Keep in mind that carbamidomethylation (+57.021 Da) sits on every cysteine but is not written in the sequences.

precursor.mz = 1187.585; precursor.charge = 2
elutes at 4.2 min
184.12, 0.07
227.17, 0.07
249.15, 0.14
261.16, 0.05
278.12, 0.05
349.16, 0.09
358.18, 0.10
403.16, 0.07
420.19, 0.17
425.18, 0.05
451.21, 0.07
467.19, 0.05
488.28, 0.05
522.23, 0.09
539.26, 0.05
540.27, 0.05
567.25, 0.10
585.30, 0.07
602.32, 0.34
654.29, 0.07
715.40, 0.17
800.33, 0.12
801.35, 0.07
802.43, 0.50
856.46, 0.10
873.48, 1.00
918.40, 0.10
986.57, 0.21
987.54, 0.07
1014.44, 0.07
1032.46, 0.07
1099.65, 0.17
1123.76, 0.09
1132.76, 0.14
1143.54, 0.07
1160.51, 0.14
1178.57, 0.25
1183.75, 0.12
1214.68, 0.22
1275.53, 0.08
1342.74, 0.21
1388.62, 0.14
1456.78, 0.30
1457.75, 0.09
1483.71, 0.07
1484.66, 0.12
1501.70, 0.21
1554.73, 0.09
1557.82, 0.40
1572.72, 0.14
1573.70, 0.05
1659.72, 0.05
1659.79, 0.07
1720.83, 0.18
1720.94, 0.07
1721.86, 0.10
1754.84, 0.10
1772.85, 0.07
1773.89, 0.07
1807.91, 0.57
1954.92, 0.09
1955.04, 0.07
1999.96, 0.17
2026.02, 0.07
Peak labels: y4 = 488.28; y5 = 602.32; y6 = 715.40; y7 = 802.43; y8 = 873.48; y9 = 986.57; y10 = 1099.65; y11 = 1214.68; y12 = 1342.74; y13 = 1456.78; y14 = 1557.82; y16 = 1807.91; y18 = 2026.02; b4 = 420.19; b5 = 567.25; b6 = 654.29; b8 = 918.40; b9 = 1032.46; b10 = 1160.51; b11 = 1275.53; b12 = 1388.62; b13 = 1501.70; b14 = 1572.72; b15 = 1659.79; b16 = 1772.85; b18 = 1999.96; y3-NH3 = 358.18; y5-NH3 = 585.30; y8-NH3 = 856.46; b4-NH3 = 403.16; b7-NH3 = 800.33; b9-H2O = 1014.44; b13-H2O = 1483.71; b13-NH3 = 1484.66; b14-H2O = 1554.73; b16-H2O = 1754.84; p-H2O^2+ = 1178.57
ID: YNAAFSYTNQDLIASLNLNNK (prob. 0.99)
Molecular formula: C105H160N28O35
Measured neutral mass: 2373.155 Da

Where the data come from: Cleaved with trypsin. The instrument in this experiment was TripleTOF 5600.